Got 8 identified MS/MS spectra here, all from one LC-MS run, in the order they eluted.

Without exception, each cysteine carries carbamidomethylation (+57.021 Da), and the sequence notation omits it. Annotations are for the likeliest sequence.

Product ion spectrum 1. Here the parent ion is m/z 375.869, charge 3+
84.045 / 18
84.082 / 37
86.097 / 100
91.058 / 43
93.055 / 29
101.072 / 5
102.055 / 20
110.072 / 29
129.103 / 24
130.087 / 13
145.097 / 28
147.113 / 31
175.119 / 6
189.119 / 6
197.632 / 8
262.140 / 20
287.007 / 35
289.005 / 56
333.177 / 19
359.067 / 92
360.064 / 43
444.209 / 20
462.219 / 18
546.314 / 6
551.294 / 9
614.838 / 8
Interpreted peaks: 147.113 -> y1 +K, 262.140 -> y2 +D, 333.177 -> y3 +A, 462.219 -> y4 +E, 551.294 -> b5, 129.103 -> y1-H2O, 130.087 -> y1-NH3, 444.209 -> y4-H2O, 84.045 -> Imm-E-H2O, 84.082 -> Imm-K-NH3, 86.097 -> Imm-L/I, 102.055 -> Imm-E, 110.072 -> Imm-H
Putative peptide: KHGVEIEADK
Assignment confidence: firm, 99%
Modified residues: none; Calculated monoisotopic mass: 1124.5826 Da; Cleavages seen: 5 of 9; Order taken from the database: K1-E5

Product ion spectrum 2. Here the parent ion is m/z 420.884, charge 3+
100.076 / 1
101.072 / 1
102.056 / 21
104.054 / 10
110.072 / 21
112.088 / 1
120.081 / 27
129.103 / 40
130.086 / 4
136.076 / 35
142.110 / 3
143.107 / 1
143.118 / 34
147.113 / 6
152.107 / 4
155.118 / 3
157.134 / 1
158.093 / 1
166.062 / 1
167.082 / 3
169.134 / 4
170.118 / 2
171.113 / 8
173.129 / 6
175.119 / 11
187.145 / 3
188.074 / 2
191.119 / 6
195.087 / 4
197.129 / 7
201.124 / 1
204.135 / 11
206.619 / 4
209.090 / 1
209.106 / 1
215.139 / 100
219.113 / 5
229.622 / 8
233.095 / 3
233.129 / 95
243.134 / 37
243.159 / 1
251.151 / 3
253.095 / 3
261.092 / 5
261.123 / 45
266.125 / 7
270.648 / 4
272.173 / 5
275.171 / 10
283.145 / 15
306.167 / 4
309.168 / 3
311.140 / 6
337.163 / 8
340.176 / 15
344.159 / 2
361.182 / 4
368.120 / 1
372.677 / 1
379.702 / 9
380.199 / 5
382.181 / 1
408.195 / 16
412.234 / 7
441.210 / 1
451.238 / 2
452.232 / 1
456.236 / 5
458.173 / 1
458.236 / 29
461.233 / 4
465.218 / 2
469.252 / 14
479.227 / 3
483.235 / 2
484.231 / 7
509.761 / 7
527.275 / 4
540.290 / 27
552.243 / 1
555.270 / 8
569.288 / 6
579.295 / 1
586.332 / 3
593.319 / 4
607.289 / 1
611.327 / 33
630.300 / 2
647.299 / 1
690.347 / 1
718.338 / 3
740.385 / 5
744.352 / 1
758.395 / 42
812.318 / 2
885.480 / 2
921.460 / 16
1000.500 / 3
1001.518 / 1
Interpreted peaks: 147.113 -> y1 +K, 204.135 -> y2 +G, 275.171 -> y3 +A, 412.234 -> y4 +H, 206.619 -> y4++, 469.252 -> y5 +G, 540.290 -> y6 +A, 270.648 -> y6++, 611.327 -> y7 +A, 306.167 -> y7++, 758.395 -> y8 +F, 379.702 -> y8++, 921.460 -> y9 +Y, 461.233 -> y9++, 509.761 -> y10++ +P, 340.176 -> y10+++, 243.134 -> b2 +LE, 129.103 -> y1-H2O, 130.086 -> y1-NH3, 215.139 -> a2, 191.119 -> int(FA-CO), 195.087 -> int(GH), 209.106 -> int(HA), 219.113 -> int(FA), 233.129 -> int(PY-CO), 261.123 -> int(PY), 266.125 -> int(AGH), 283.145 -> int(YF-CO), 311.140 -> int(YF), 337.163 -> int(AAGH), 408.195 -> int(PYF), 479.227 -> int(PYFA), 607.289 -> int(PYFAAG), 102.056 -> Imm-E, 110.072 -> Imm-H, 120.081 -> Imm-F, 136.076 -> Imm-Y
Putative peptide: LEPYFAAGHAGK
Assignment confidence: firm, 99%
Modified residues: none; Calculated monoisotopic mass: 1259.6299 Da; Cleavages seen: 10 of 11; Order taken from the database: L1-E2
Apparently also in the isolation window: AVMEIHDDALKPGER (4+), giving 171.113 -> b2, 175.119 -> y1, 361.182 -> y3, 458.236 -> y4, 586.332 -> y5, 885.480 -> y8, 1000.500 -> y9

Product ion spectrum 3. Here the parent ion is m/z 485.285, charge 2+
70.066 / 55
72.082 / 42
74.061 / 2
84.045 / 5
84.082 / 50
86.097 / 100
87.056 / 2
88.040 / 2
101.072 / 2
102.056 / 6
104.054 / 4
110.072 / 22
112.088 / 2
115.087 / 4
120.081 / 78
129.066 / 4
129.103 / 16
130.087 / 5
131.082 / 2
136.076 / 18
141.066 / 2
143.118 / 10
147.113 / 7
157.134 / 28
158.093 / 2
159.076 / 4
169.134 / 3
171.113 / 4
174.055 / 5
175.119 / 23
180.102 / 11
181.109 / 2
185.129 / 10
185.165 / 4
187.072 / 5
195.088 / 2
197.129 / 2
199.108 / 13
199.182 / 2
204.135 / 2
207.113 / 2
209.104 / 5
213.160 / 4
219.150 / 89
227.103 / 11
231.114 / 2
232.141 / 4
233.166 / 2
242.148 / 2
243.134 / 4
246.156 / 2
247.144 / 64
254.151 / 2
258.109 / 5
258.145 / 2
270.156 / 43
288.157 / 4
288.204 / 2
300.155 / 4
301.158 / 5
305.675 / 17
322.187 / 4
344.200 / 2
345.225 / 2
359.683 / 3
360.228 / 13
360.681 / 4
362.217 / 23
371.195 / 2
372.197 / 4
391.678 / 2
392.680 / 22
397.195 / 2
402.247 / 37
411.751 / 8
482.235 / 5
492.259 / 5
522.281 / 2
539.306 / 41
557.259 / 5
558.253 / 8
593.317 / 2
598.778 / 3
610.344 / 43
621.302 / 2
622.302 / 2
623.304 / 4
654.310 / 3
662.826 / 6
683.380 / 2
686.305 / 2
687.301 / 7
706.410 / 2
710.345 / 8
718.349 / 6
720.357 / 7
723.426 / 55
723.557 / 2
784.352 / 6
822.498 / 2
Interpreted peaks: 175.119 -> y1 +R, 232.141 -> y2 +G, 345.225 -> y3 +I, 402.247 -> y4 +G, 539.306 -> y5 +H, 270.156 -> y5++, 610.344 -> y6 +A, 305.675 -> y6++, 723.426 -> y7 +L, 362.217 -> y7++, 822.498 -> y8 +V, 411.751 -> y8++, 247.144 -> b2 +FV, 360.228 -> b3 +L, 158.093 -> y1-NH3, 522.281 -> y5-NH3, 593.317 -> y6-NH3, 219.150 -> a2, 143.118 -> int(GI-CO), 157.134 -> int(LA-CO), 171.113 -> int(GI), 181.109 -> int(AH-CO), 185.129 -> int(LA), 185.165 -> int(VL-CO), 195.088 -> int(HG), 209.104 -> int(AH), 213.160 -> int(VL), 322.187 -> int(LAH), 72.082 -> Imm-V, 86.097 -> Imm-L/I, 110.072 -> Imm-H, 112.088 -> Imm-R-NH3, 120.081 -> Imm-F
Putative peptide: FVLAHGIGR
Assignment confidence: firm, 99%
Modified residues: none; Calculated monoisotopic mass: 968.5556 Da; Cleavages seen: 8 of 8; Order taken from the database: none

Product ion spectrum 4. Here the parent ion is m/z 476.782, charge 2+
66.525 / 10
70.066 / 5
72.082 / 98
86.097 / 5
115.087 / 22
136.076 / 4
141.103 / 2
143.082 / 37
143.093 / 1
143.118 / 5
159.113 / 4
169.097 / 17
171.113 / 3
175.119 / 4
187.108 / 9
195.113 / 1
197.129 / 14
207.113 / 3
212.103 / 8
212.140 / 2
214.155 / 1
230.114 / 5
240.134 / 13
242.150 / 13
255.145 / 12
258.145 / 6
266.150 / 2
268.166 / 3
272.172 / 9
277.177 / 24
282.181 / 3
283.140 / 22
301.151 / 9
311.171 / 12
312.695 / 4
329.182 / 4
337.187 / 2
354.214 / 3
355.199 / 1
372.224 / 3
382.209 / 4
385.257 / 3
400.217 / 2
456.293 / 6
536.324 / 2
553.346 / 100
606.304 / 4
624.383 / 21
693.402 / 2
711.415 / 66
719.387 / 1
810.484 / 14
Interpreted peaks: 175.119 -> y1 +R, 272.172 -> y2 +P, 385.257 -> y3 +L, 456.293 -> y4 +A, 553.346 -> y5 +P, 277.177 -> y5++, 624.383 -> y6 +A, 312.695 -> y6++, 711.415 -> y7 +S, 810.484 -> y8 +V, 143.082 -> b2 +AA, 242.150 -> b3 +V, 329.182 -> b4 +S, 400.217 -> b5 +A, 255.145 -> y2-NH3, 536.324 -> y5-NH3, 693.402 -> y7-H2O, 311.171 -> b4-H2O, 382.209 -> b5-H2O, 115.087 -> a2, 214.155 -> a3, 372.224 -> a5, 141.103 -> int(AP-CO), 143.118 -> int(AV-CO), 159.113 -> int(VS-CO), 169.097 -> int(AP), 171.113 -> int(AV), 187.108 -> int(VS), 240.134 -> int(APA), 258.145 -> int(AVS), 282.181 -> int(PAL), 355.199 -> int(VSAP), 70.066 -> Imm-P, 72.082 -> Imm-V, 86.097 -> Imm-L/I
Putative peptide: AAVSAPALPR
Assignment confidence: firm, 99%
Modified residues: none; Calculated monoisotopic mass: 951.5502 Da; Cleavages seen: 8 of 9; Order taken from the database: none

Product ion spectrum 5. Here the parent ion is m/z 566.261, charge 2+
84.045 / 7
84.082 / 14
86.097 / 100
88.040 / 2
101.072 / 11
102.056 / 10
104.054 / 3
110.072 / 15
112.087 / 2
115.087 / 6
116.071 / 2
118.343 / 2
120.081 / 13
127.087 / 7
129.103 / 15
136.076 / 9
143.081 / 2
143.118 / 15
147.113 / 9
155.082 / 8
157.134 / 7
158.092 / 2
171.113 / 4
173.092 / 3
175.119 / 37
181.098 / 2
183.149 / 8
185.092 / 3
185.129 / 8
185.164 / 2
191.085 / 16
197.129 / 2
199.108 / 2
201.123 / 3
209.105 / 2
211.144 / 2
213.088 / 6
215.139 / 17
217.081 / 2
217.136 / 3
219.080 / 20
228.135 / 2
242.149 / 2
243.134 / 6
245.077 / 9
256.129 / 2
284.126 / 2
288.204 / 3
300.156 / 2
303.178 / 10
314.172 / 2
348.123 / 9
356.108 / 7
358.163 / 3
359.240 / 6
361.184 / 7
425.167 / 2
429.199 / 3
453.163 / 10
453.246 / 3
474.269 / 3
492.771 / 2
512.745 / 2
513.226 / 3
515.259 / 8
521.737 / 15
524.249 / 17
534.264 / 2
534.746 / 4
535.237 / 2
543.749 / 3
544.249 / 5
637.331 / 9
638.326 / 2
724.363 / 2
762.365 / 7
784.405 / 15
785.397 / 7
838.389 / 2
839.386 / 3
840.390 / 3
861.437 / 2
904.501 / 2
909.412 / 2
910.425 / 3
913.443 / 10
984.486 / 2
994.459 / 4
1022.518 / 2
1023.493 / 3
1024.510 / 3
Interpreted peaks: 175.119 -> y1 +R, 361.184 -> y3 +GE, 524.249 -> y4 +Y, 637.331 -> y5 +I, 784.405 -> y6 +F, 913.443 -> y7 +E, 984.486 -> y8 +A, 219.080 -> b2 +M(ox)A, 348.123 -> b3 +E, 158.092 -> y1-NH3, 155.082 -> b2-CH4SO, 284.126 -> b3-CH4SO, 191.085 -> a2, 534.264 -> p-CH4SO++, 84.045 -> Imm-E-H2O, 86.097 -> Imm-L/I, 102.056 -> Imm-E, 104.054 -> Imm-M, 112.087 -> Imm-R-NH3, 120.081 -> Imm-F, 136.076 -> Imm-Y
Putative peptide: M(ox)AEFIYGER
Assignment confidence: firm, 99%
Modified residues: oxidation on M1; Calculated monoisotopic mass: 1130.5066 Da; Cleavages seen: 7 of 8; Order taken from the database: G7-E8

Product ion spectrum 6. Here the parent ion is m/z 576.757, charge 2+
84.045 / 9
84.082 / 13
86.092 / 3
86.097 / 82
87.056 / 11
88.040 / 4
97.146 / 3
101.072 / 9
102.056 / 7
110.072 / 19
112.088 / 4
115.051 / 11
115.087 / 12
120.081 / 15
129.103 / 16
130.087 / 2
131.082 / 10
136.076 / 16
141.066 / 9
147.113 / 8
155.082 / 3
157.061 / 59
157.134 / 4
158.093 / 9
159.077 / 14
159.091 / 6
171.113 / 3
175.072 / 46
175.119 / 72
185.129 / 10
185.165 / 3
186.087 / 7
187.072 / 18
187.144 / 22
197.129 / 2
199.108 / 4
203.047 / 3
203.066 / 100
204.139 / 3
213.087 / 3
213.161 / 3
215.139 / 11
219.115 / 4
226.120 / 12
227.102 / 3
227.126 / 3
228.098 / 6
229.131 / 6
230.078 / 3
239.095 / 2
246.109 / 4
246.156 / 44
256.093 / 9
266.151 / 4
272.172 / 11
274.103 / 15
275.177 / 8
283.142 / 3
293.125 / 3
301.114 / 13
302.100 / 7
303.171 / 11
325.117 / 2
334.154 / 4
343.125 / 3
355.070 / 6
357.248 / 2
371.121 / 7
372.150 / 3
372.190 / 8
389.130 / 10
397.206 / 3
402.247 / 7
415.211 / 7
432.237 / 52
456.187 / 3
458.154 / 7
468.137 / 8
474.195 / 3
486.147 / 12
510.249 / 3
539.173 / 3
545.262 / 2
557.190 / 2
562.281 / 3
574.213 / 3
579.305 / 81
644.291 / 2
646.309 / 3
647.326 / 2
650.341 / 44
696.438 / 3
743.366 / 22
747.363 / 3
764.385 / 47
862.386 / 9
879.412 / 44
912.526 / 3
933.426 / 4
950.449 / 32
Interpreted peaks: 175.119 -> y1 +R, 246.156 -> y2 +A, 432.237 -> y3 +W, 579.305 -> y4 +F, 650.341 -> y5 +A, 764.385 -> y6 +N, 879.412 -> y7 +D, 950.449 -> y8 +A, 203.066 -> b2 +SD, 274.103 -> b3 +A, 389.130 -> b4 +D, 574.213 -> b6 +NA, 158.093 -> y1-NH3, 229.131 -> y2-NH3, 415.211 -> y3-NH3, 562.281 -> y4-NH3, 747.363 -> y6-NH3, 862.386 -> y7-NH3, 933.426 -> y8-NH3, 256.093 -> b3-H2O, 371.121 -> b4-H2O, 486.147 -> b5-NH3, 557.190 -> b6-NH3, 175.072 -> a2, 246.109 -> a3, 159.077 -> int(DA-CO), 186.087 -> int(NA), 187.072 -> int(DA), 219.115 -> int(AF), 230.078 -> int(DN), 301.114 -> int(ADN), 302.100 -> int(DAD), 334.154 -> int(FW), 372.150 -> int(ADNA), 87.056 -> Imm-N, 88.040 -> Imm-D, 112.088 -> Imm-R-NH3, 120.081 -> Imm-F, 159.091 -> Imm-W
Putative peptide: SDADNAFWAR
Assignment confidence: firm, 99%
Modified residues: none; Calculated monoisotopic mass: 1151.4996 Da; Cleavages seen: 8 of 9; Order taken from the database: S1-D2

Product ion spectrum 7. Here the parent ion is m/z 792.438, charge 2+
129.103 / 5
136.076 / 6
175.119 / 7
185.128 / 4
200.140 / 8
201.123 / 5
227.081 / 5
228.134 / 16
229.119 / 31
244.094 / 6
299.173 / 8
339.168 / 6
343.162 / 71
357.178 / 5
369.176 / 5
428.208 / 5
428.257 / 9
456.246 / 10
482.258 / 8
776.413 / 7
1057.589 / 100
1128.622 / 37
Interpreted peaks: 776.413 -> y7, 1057.589 -> y10 +PAI, 1128.622 -> y11 +A, 229.119 -> b2 +VE, 343.162 -> b3 +N, 456.246 -> b4 +I, 129.103 -> y1-H2O, 200.140 -> y2-H2O, 201.123 -> a2, 185.128 -> int(IA), 228.134 -> int(NI), 244.094 -> int(EN), 299.173 -> int(NIA), 339.168 -> int(ENI-H2O), 357.178 -> int(ENI)
Putative peptide: VENIAPAITENTIAK
Assignment confidence: good, 90%
Modified residues: none; Calculated monoisotopic mass: 1582.8566 Da; Cleavages seen: 5 of 14; Order taken from the database: V1-E2, P6-I8, T9-K15

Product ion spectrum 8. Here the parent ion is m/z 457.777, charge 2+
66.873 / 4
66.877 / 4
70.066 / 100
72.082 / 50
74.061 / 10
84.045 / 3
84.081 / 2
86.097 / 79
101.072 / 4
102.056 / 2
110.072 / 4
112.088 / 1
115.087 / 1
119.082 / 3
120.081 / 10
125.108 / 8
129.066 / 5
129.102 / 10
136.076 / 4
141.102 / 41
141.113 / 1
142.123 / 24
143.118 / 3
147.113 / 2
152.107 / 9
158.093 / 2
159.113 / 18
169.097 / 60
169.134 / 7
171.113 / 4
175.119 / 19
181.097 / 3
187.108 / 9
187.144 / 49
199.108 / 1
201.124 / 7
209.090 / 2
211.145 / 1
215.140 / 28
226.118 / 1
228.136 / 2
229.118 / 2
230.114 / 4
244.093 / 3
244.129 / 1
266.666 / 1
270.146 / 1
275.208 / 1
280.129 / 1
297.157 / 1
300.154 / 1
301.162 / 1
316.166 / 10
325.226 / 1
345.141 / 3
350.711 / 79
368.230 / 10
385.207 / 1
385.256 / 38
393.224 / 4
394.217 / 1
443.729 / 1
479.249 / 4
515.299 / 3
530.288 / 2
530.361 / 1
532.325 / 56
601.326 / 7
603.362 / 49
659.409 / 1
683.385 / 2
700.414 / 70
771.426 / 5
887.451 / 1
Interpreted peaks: 175.119 -> y1 +R, 385.256 -> y3 +PL, 532.325 -> y4 +F, 266.666 -> y4++, 603.362 -> y5 +A, 700.414 -> y6 +P, 350.711 -> y6++, 215.140 -> b2 +LT, 158.093 -> y1-NH3, 368.230 -> y3-NH3, 515.299 -> y4-NH3, 683.385 -> y6-NH3, 187.144 -> a2, 141.102 -> int(PA-CO), 169.097 -> int(PA), 171.113 -> int(TP-CO), 181.097 -> int(TP-H2O), 199.108 -> int(TP), 211.145 -> int(PL), 270.146 -> int(TPA), 316.166 -> int(PAF), 70.066 -> Imm-P, 74.061 -> Imm-T, 86.097 -> Imm-L/I, 112.088 -> Imm-R-NH3, 120.081 -> Imm-F
Putative peptide: LTPAFPLR
Assignment confidence: firm, 99%
Modified residues: none; Calculated monoisotopic mass: 913.5385 Da; Cleavages seen: 5 of 7; Order taken from the database: L1-T2, P6-L7

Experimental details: Taxon: Paracoccus denitrificans PD1222. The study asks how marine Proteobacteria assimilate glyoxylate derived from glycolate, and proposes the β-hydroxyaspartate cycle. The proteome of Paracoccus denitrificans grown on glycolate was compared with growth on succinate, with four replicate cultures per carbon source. Mid-exponential cells in minimal medium with succinate or glycolate; SDS lysis with heat and sonication, TCEP reduction, iodoacetamide alkylation, SP3 cleanup, trypsin digestion, C18 desalting; LC-MS/MS on Q Exactive. Recorded for this sample: strain: PD1222; material: cells; time: mid-exponential phase; extract: SDS lysate, tryptic peptides (SP3). The protein sample was treated with trypsin for digestion. The mass spectrometer used for acquisition was Q Exactive.